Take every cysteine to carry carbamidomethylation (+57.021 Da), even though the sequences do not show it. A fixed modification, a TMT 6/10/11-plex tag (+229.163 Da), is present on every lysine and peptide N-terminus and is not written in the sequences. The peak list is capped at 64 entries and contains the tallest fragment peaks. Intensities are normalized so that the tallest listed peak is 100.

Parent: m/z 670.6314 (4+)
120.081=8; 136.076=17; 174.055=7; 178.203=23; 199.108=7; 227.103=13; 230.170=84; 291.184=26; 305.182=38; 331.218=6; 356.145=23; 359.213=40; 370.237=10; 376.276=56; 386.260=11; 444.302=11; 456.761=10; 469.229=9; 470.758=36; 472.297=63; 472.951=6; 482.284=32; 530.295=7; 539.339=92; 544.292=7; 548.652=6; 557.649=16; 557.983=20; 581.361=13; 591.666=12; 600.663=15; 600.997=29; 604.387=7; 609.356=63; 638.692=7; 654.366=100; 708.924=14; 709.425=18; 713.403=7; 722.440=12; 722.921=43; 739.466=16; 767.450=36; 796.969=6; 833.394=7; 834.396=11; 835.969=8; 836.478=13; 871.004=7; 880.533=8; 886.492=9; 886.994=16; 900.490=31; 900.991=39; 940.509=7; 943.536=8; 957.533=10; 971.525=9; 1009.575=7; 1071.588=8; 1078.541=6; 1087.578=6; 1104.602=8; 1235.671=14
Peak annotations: 376.276 = y1 +K, 539.339 = y2 +Y, 654.366 = y3 +D, 767.450 = y4 +I, 880.533 = y5 +L, 1009.575 = y6 +E, 1235.671 = y8 +PE, 796.969 = y9++ +K, 1104.602 = y13++, 359.213 = b1 +E, 472.297 = b2 +I, 609.356 = b3 +H, 305.182 = b3++, 722.440 = b4 +L, 940.509 = b5 +W[+31.9898], 470.758 = b5++, 1087.578 = b6 +F, 544.292 = b6++, 722.921 = b7++ +K, 482.284 = b7+++, 835.969 = b9++ +PE, 557.649 = b9+++, 900.490 = b10++ +E, 600.663 = b10+++, 331.218 = a1, 444.302 = a2, 581.361 = a3, 199.108 = internal-PE-CO, 227.103 = internal-PE, 356.145 = internal-PEE, 469.229 = internal-PEEL, 713.403 = internal-KPEE, 120.081 = immonium F, 136.076 = immonium Y, 230.170 = intact tag, 557.983 = b9+++ iso1, 600.997 = b10+++ iso1, 900.991 = b10++ iso1
Candidate sequences:
  EIHLW[+31.9898]FKPEELIDYK (probable)
Modified residues: dioxidation on W5
Theoretical neutral mass: 2678.4928 Da
Explained intensity: 78%
Bonds covered: 13 of 14
Residues whose order the peaks leave open: P8-E9

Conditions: Species sampled: Mus musculus. Recorded for this sample: run type: fraction series; material: liver; genotype: Hlcs floxed; time: 24 h fasted; tmt mix: eGFP-injected control and iCre-injected Hlcs liver knockout; fraction: 11. Digest: trypsin. Acquisition: HCD on Orbitrap Fusion Lumos.